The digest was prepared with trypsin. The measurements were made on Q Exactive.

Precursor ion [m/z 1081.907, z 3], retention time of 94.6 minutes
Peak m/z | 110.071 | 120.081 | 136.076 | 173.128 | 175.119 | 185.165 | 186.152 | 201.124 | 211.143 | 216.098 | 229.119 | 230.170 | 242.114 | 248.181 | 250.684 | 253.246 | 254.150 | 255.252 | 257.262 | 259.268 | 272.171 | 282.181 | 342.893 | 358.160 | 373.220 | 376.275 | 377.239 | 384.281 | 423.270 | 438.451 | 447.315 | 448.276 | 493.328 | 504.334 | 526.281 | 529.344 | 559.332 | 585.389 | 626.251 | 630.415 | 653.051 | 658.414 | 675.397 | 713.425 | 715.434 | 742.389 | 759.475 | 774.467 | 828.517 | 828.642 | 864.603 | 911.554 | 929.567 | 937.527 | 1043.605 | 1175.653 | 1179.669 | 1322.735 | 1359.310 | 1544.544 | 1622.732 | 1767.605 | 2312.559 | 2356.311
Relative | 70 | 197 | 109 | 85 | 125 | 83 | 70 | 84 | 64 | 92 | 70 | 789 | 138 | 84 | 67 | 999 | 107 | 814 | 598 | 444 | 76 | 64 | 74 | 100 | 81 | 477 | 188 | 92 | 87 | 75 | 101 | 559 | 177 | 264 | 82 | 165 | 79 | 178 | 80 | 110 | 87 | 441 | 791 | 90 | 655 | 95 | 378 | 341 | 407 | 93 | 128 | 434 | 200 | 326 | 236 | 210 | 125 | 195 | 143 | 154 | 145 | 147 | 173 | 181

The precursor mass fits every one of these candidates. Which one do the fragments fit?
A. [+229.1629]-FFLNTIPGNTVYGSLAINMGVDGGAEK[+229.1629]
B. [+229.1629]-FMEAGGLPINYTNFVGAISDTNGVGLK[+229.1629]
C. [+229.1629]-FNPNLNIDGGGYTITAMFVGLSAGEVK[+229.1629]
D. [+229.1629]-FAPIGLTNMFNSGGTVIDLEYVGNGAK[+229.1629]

Best fit: D
The counts of b and y ions that match are 2 for A, 2 for B, 2 for C and 14 for D.

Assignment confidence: near certain
Ions assigned:
ion	m/z
y1	376.275
y2	447.315
y3	504.334
y5	675.397
y6	774.467
y7	937.527
y9	1179.669
b1	377.239
b2	448.276
b4	658.414
b5	715.434
b6	828.517
b7	929.567
b8	1043.605
b7-H2O	911.554
a4	630.415
internal TV-CO	173.128
internal TV	201.124
internal PI	211.143
internal TN	216.098
internal ID	229.119
internal API	282.181
internal DLE	358.160
imm(F)	120.081
imm(Y)	136.076
tag ion	230.170